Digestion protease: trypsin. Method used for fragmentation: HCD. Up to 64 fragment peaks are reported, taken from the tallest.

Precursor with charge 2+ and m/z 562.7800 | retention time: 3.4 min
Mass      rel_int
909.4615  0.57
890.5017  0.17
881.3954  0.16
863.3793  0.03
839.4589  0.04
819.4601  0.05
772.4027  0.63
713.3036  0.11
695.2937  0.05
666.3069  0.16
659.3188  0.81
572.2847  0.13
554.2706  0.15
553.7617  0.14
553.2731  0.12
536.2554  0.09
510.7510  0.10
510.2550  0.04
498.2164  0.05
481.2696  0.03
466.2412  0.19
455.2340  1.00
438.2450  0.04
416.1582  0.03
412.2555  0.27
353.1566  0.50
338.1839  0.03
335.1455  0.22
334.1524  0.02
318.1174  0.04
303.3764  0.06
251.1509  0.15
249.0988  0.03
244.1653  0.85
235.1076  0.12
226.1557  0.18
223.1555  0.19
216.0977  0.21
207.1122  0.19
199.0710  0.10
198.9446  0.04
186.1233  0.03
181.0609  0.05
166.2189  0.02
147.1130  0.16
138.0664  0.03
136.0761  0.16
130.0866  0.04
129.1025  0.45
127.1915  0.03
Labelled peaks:
147.1130: y1
244.1653: y2
412.2555: y4
572.2847: y5
659.3188: y6
772.4027: y7
909.4615: y8
455.2340: y8^2
216.0977: b2
353.1566: b3
466.2412: b4
553.2731: b5
713.3036: b6
881.3954: b8
129.1025: y1-H2O
130.0866: y1-NH3
226.1557: y2-H2O
510.2550: y9-H2O^2
510.7510: y9-NH3^2
199.0710: b2-NH3
335.1455: b3-H2O
695.2937: b6-H2O
863.3793: b8-H2O
438.2450: a4
554.2706: precursor-NH3^2
223.1555: internal HI-CO
251.1509: internal HI
338.1839: internal HIS
416.1582: internal SC[Carbamidomethyl]PA
498.2164: internal HISC[Carbamidomethyl]
Best candidate: SQHISC[Carbamidomethyl]PAPK
Probability correct: 99%
Modified residues: carbamidomethylation on C6; Theoretical neutral mass: 1123.5444 Da; Mass error: +0.9 ppm; Intensity explained: 84%; Backbone bonds with an ion: 7 of 9; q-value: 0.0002; Neutral mass: 1123.545 Da; Stretches of unproven order: S1-Q2, P7-A8